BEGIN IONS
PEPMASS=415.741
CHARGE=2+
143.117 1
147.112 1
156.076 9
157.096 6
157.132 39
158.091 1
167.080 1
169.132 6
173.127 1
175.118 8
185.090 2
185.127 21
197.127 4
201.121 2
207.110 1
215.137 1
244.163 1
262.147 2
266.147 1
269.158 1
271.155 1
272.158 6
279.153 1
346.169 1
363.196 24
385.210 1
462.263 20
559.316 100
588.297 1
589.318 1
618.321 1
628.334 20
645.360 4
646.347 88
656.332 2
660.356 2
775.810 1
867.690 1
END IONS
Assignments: 175.12 = y1 +R | 262.15 = y2 +S | 363.20 = y3 +T | 462.26 = y4 +V | 559.32 = y5 +P | 646.35 = y6 +S | 185.13 = b2 +AL | 272.16 = b3 +S | 158.09 = y1-NH3 | 346.17 = y3-NH3 | 271.16 = y5-H2O++ | 628.33 = y6-H2O | 157.13 = a2 | 244.16 = a3 | 157.10 = internal SP-CO | 167.08 = internal SP-H2O | 169.13 = internal PV-CO | 173.13 = internal LS-CO | 185.09 = internal SP | 197.13 = internal PV | 201.12 = internal LS
Best candidate: ALSPVTSR
Confidence in the match: secure, 99%
Competing matches: none found
PTMs: none | Formula: C35H63N11O12 | Calculated mass: 829.4658 Da | Matched intensity: 92% | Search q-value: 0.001 | Observed mass: 829.467 Da | Residues whose order the peaks leave open: A1-L2

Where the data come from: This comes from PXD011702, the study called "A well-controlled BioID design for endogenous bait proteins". Sample: Homo sapiens. HCT116 cells, doxorubicin 1 µM and biotin 50 µM for 24 h, RIPA lysis, streptavidin bead enrichment of biotinylated proteins, on-bead trypsin digestion, label-free LC-MS/MS on Q Exactive (HCD). The sample: strain: HCT116; material: cells; treatment: doxorubicin and biotin; dose: doxorubicin 1 µM; biotin 50 µM; time: 24 h; medium: McCoy's 5A with dialyzed FBS; extract: streptavidin enrichment of biotinylated proteins. Protease for the digest: trypsin. The instrument was Q Exactive. The software merged each recognised isotope cluster into one peak at charge 1.